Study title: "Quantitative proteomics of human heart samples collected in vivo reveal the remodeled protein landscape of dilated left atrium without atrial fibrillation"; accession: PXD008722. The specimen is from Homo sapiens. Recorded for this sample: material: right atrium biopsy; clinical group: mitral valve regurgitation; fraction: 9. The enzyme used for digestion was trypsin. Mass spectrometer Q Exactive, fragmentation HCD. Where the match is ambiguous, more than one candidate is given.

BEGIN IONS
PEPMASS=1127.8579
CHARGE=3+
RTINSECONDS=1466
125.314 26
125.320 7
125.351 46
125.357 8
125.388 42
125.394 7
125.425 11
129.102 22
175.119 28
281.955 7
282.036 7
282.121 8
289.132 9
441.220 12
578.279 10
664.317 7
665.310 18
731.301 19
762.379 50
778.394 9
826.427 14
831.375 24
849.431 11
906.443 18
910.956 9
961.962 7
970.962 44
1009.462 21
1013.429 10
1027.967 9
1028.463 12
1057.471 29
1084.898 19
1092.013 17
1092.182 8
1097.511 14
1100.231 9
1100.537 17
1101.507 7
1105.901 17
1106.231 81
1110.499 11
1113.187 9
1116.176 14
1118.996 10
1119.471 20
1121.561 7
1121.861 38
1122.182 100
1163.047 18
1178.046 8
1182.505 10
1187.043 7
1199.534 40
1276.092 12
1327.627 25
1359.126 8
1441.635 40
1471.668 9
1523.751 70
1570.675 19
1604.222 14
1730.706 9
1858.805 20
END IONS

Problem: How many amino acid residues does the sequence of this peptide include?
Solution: It has 28 residues.

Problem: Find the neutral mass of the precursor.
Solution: A neutral mass of 3380.552 Da follows from (m/z − 1.00728) × 3.

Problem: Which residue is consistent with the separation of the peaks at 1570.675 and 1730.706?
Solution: Measured gap 160.031 versus residue mass 160.031: a match to cysteine (C) with carbamidomethylation.

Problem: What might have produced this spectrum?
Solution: NLREGTC[Carbamidomethyl]PEAPTDEC[Carbamidomethyl]KPVKW[Trp->Kynurenin]C[Carbamidomethyl]ALSHHER
P(correct): 90%

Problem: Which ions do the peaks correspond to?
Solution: 175.119: y_1 | 289.132: C[Carbamidomethyl]K internal | 441.220: y_3 | 578.279: y_4 | 664.317: y_10(2+) | 665.310: y_5 | 731.301: PTDEC[Carbamidomethyl]K internal | 762.379: y_12(2+) | 778.394: y_6 | 826.427: y_13(2+) | 831.375: b_7 | 849.431: y_7 | 906.443: y_14(2+) | 961.962: y_15-18(2+) | 970.962: y_15(2+) | 1009.462: y_8 | 1027.967: b_18(2+) | 1028.463: b_18(2+)+i | 1057.471: b_9 | 1092.013: b_19(2+) | 1110.499: b_10-18 | 1122.182: precursor-17(3+) | 1163.047: y_19(2+) | 1178.046: b_20-18(2+) | 1182.505: y_9-17 | 1187.043: b_20(2+) | 1199.534: y_9 | 1276.092: y_21(2+) | 1327.627: y_10 | 1359.126: b_23(2+) | 1441.635: b_13 | 1523.751: y_12 | 1570.675: b_14 | 1604.222: b_27(2+) | 1730.706: b_15 | 1858.805: b_16